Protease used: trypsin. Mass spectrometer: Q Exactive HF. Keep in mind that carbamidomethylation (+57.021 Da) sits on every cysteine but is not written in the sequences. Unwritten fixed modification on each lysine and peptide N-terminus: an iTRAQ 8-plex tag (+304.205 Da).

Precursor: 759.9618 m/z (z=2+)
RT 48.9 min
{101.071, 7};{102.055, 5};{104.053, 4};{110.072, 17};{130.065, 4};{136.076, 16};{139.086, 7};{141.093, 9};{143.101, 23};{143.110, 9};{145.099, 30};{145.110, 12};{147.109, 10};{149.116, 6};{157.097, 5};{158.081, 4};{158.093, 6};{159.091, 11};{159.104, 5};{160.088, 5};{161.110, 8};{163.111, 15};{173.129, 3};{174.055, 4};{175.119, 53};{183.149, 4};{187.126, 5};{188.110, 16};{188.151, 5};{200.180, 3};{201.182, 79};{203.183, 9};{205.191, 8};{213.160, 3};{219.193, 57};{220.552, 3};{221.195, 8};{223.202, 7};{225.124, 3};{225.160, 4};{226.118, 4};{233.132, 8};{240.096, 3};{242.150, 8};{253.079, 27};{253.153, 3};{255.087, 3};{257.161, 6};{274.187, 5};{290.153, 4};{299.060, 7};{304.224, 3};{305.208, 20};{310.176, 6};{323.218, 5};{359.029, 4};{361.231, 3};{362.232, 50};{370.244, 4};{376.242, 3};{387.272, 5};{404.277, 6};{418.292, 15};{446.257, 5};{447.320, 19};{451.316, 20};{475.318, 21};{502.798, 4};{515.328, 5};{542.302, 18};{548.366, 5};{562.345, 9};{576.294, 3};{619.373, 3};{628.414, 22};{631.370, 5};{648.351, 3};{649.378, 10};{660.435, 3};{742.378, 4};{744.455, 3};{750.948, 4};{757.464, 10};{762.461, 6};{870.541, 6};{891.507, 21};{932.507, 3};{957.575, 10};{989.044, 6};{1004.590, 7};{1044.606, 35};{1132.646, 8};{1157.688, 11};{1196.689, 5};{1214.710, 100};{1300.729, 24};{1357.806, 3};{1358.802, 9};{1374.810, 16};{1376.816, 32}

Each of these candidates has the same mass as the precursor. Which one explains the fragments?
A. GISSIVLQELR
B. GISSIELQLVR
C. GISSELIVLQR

Option B, GISSIELQLVR. Ion types: b and y; matched: 11 for A, 18 for B and 13 for C.

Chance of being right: 0.99
Assignments: 101.07: Imm-Q | 102.06: Imm-E | 158.09: y1-NH3 | 175.12: y1 | 257.16: y2-NH3 | 274.19: y2 | 362.23: b1 | 370.24: y3-NH3 | 387.27: y3 | 447.32: a2 | 475.32: b2 | 515.33: y4 | 562.35: b3 | 628.41: y5 | 631.37: b4-H2O | 649.38: b4 | 744.46: b5-H2O | 750.95: p-H2O++ | 757.46: y6 | 762.46: b5 | 870.54: y7 | 891.51: b6 | 957.58: y8 | 1004.59: b7 | 1044.61: y9 | 1132.65: b8 | 1157.69: y10